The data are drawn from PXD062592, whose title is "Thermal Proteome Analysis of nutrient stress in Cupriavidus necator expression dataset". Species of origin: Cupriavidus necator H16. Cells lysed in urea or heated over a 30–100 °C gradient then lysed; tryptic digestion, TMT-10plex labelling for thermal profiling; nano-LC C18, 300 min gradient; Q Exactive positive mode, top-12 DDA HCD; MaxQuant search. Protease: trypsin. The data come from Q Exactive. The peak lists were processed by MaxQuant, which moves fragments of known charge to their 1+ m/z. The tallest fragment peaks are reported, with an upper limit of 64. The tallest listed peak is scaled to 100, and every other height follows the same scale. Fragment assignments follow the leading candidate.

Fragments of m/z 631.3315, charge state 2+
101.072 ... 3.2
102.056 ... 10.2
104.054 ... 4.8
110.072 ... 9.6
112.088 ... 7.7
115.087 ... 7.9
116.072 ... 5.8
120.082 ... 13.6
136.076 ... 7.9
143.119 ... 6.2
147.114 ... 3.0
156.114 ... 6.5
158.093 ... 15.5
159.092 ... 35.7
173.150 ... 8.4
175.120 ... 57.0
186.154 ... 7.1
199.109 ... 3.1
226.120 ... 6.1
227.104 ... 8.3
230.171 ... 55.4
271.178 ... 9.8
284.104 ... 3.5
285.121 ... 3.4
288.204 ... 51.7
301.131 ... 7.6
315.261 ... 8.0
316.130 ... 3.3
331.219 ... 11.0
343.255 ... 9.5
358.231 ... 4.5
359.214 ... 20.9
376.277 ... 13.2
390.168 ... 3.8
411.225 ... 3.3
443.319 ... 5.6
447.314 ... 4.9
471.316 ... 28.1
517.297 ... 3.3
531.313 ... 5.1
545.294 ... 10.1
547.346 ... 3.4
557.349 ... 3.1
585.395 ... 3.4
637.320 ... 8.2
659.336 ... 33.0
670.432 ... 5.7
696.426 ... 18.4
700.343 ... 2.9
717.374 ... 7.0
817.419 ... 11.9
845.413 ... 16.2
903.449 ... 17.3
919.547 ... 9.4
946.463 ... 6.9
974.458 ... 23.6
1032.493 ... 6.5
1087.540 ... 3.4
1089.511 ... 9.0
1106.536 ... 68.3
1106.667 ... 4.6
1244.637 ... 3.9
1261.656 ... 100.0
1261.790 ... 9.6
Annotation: 175.12 is y1 +R | 288.20 is y2 +L | 717.37 is y5 +NWE | 903.45 is y6 +W | 359.21 is b1 +(tmt)-E | 545.29 is b2 +W | 659.34 is b3 +N | 845.41 is b4 +W | 974.46 is b5 +E | 1087.54 is b6 +L | 158.09 is y1-NH3 | 271.18 is y2-NH3 | 700.34 is y5-NH3 | 331.22 is a1 | 517.30 is a2 | 817.42 is a4 | 946.46 is a5 | 1261.66 is precursor | 102.06 is imm(E) | 112.09 is imm(R-NH3) | 159.09 is imm(W) | 230.17 is intact tag
Peptide call: (tmt)-EWNWELR
Conf.: 99%
Modified residues: a TMT 6/10/11-plex tag on the N-terminus
Chemical formula: C56[13C]4H85N14[15N]O15
Calculated monoisotopic mass: 1260.6454 Da
Share of listed intensity explained: 59%
Bonds covered: 6 of 6
From protein: Lytic transglycosylase domain-containing protein (H16_A0250, Q0KF19)
Protein's organism: Cupriavidus necator